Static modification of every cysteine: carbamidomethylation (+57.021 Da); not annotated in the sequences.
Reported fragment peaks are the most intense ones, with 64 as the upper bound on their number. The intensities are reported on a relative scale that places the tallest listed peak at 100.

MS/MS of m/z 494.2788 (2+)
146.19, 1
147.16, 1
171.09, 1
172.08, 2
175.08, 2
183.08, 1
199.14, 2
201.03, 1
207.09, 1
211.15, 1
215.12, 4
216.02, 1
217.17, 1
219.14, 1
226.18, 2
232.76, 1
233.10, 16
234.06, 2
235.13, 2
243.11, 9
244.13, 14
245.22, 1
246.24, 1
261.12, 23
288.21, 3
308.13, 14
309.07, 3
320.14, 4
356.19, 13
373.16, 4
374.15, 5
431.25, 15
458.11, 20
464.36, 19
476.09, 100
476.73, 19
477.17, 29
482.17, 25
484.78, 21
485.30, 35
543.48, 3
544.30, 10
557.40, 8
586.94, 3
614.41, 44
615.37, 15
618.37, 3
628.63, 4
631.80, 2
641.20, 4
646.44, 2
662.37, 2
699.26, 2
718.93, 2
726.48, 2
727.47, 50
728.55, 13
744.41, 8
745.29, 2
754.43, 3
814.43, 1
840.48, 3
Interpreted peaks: 226.18 (y2-H2O+) | 233.10 (a2+) | 243.11 (b2-H2O+) | 244.13 (y2+) | 261.12 (b2+) | 356.19 (b3-H2O+ or y3-NH3+) | 373.16 (y3+) | 374.15 (b3+) | 431.25 (b4+) | 485.30 (precursor-H2O++) | 544.30 (b5+) | 557.40 (y5+) | 614.41 (y6+) | 615.37 (b6+) | 727.47 (y7+) | 728.55 (y7+ iso1) | 744.41 (b7+) | 745.29 (b7+ iso1)
Potential peptides:
  [Delta:H(2)C(2)]-FSLGLAEPK [highly likely]
Intensity explained: 47%; Backbone bonds with an ion: 6 of 8; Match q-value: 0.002; Precursor neutral mass: 986.543 Da; Stretches of unproven order: F1-S2, P8-K9

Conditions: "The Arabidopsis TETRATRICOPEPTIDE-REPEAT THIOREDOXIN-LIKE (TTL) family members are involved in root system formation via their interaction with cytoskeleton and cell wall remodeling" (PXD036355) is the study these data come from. The sample is from Arabidopsis thaliana. The study examines how TTL3 and related TTL family members in Arabidopsis control lateral root formation, brassinosteroid response and cell wall properties. For proteomics, TTL3-GFP complexes were immunoprecipitated from seedlings and compared with free GFP controls to identify interacting proteins. Experimental condition: material: seedlings (2-week-old); extract: anti-GFP immunoprecipitate. Proteolysis was carried out with trypsin. What were the spectra measured on? Orbitrap Fusion. Fragment masses are of low resolution, good to about 0.5 m/z.